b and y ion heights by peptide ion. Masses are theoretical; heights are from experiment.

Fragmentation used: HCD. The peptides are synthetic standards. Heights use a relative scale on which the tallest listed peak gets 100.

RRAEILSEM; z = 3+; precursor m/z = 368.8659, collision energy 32
150.058,88 (y(1))
157.108,8 (b(2)^2)
257.148,100 (b(4)^2)
313.690,32 (b(5)^2)
370.232,49 (b(6)^2)
413.748,37 (b(7)^2)
478.270,19 (b(8)^2)
626.373,19 (b(5))
739.457,6 (b(6))

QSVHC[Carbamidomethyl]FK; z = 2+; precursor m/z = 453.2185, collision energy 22
147.113,54 (y(1))
216.098,15 (b(2))
294.181,13 (y(2))
296.139,40 (y(4)^2)
315.166,9 (b(3))
345.673,15 (y(5)^2)
380.166,3 (b(6)^2)
389.189,16 (y(6)^2)
452.225,3 (b(4))
454.212,53 (y(3))
591.271,100 (y(4))
690.339,36 (y(5))
759.324,14 (b(6))
777.371,24 (y(6))

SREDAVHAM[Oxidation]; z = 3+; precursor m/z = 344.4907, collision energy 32
166.053,82 (y(1))
237.090,13 (y(2))
244.140,27 (b(2))
373.183,20 (b(3))
374.149,25 (y(3))
473.218,24 (y(4))
488.210,100 (b(4))
544.255,6 (y(5))
559.247,24 (b(5))
658.315,17 (b(6))

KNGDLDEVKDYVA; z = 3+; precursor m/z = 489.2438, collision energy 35
189.123,14 (y(2))
243.145,12 (b(2))
300.167,4 (b(3))
415.194,32 (b(4))
528.278,25 (b(5))
557.772,100 (b(10)^2)
595.309,11 (y(5))
639.304,66 (b(11)^2)
643.305,38 (b(6))
688.838,4 (b(12)^2)
694.377,5 (y(6))
772.347,29 (b(7))
871.416,51 (b(8))
999.511,9 (b(9))
1114.537,7 (b(10))

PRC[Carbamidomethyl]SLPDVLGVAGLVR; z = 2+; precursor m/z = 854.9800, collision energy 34
175.119,68 (y(1))
254.161,29 (b(2))
274.187,12 (y(2))
463.232,9 (b(8)^2)
515.330,6 (y(5))
548.284,21 (b(10)^2)
614.308,17 (b(5))
661.848,10 (b(13)^2)
671.420,15 (y(7))
711.361,7 (b(6))
784.504,15 (y(8))
806.454,7 (y(15)^2)
826.388,77 (b(7))
883.572,100 (y(9))
925.456,10 (b(8))
998.599,7 (y(10))
1038.540,17 (b(9))
1095.652,85 (y(11))
1194.630,7 (b(11))
1208.736,13 (y(12))
1265.667,9 (b(12))
1295.768,19 (y(13))
1322.688,10 (b(13))
1455.799,37 (y(14))
1534.841,15 (b(15))

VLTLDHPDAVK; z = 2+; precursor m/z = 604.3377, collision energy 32
147.113,97 (y(1))
213.160,79 (b(2))
246.181,37 (y(2))
314.207,31 (b(3))
317.218,22 (y(3))
333.682,7 (y(6)^2)
391.196,9 (y(7)^2)
427.292,1 (b(4))
432.245,10 (y(4))
447.738,16 (y(8)^2)
498.261,78 (y(9)^2)
529.298,88 (y(5))
542.318,3 (b(5))
554.803,41 (y(10)^2)
666.357,54 (y(6))
679.377,8 (b(6))
776.430,1 (b(7))
781.384,49 (y(7))
891.457,8 (b(8))
894.468,36 (y(8))
962.494,18 (b(9))
995.516,100 (y(9))
1061.563,11 (b(10))
1108.600,10 (y(10))

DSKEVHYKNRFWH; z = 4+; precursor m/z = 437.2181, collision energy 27
156.077,85 (y(1))
203.066,13 (b(2))
331.161,6 (b(3))
342.156,3 (y(2))
348.669,22 (b(6)^2)
350.847,11 (y(7)^3)
380.188,5 (y(5)^2)
396.533,42 (y(8)^3)
429.556,85 (y(9)^3)
444.235,33 (y(6)^2)
460.204,24 (b(4))
468.905,2 (b(11)^3)
472.570,44 (y(10)^3)
489.224,2 (y(3))
515.269,88 (y(11)^3)
525.767,100 (y(7)^2)
530.932,13 (b(12)^3)
544.279,61 (y(12)^3)
559.272,11 (b(5))
594.297,26 (y(8)^2)
643.831,13 (y(9)^2)
696.331,5 (b(6))
708.352,20 (y(10)^2)
759.369,6 (y(5))
887.464,2 (y(6))

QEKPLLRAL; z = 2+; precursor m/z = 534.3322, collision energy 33
132.102,1 (y(1))
203.139,1 (y(2))
258.108,4 (b(2))
341.734,4 (y(6)^2)
359.240,4 (y(3))
386.203,1 (b(3))
405.782,6 (y(7)^2)
468.785,5 (b(8)^2)
472.324,5 (y(4))
585.408,6 (y(5))
682.461,100 (y(6))
810.556,19 (y(7))
939.599,2 (y(8))